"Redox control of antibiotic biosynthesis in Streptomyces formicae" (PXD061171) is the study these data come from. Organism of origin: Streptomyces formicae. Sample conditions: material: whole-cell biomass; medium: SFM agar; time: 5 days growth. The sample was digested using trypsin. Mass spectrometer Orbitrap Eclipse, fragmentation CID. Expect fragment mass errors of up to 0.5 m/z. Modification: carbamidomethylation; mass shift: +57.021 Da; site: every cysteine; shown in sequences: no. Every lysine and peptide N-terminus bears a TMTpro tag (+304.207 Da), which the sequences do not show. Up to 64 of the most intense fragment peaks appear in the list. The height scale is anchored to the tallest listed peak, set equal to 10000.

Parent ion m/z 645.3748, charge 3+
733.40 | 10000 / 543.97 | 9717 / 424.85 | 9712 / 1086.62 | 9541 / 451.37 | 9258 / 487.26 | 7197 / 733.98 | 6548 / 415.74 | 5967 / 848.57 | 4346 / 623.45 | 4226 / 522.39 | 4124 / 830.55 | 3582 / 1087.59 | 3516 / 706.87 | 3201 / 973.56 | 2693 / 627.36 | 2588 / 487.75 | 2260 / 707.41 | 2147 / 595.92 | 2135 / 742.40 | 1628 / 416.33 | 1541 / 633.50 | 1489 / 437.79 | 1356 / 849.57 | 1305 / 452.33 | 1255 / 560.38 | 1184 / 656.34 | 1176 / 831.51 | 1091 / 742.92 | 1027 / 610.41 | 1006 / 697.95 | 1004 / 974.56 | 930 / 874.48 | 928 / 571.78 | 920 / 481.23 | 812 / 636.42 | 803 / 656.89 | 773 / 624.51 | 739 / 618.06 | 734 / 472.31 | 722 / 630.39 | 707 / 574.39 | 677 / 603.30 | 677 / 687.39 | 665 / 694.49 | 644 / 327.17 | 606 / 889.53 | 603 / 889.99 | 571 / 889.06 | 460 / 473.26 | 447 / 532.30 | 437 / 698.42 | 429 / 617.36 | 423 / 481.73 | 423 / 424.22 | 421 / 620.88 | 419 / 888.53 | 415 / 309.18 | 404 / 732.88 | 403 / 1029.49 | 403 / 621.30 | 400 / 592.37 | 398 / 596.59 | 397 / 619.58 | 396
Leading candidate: M[Oxidation]QFFVLPGATAK (99%)
Formula: C78[13C]14H146N16[15N]4O22S
Error: +1.7 ppm
Bond coverage: 8 of 11
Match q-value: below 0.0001
Protein: DNA primase/polymerase bifunctional N-terminal domain-containing protein (KY5_3560, A0A291QAJ0)
Protein positions: 136-147
Taxon: Streptomyces formicae
Annotated peaks: 543.97 b6 2+, 424.85 y6 2+, 1086.62 b6, 451.37 y1, 848.57 y6, 623.45 y3, 522.39 y2, 1087.59 b6 13C, 706.87 b10 2+, 973.56 b5, 742.40 b11 2+ or y11 2+, 437.79 b4 2+, 849.57 y6 13C, 656.34 b9 2+, 697.95 b10-H2O 2+, 974.56 b5 13C, 874.48 b4, 481.23 y7 2+, 624.51 y3 13C, 472.31 y7-H2O 2+, 694.49 y4, 424.22 a1, 620.88 b8 2+, 592.37 b7 2+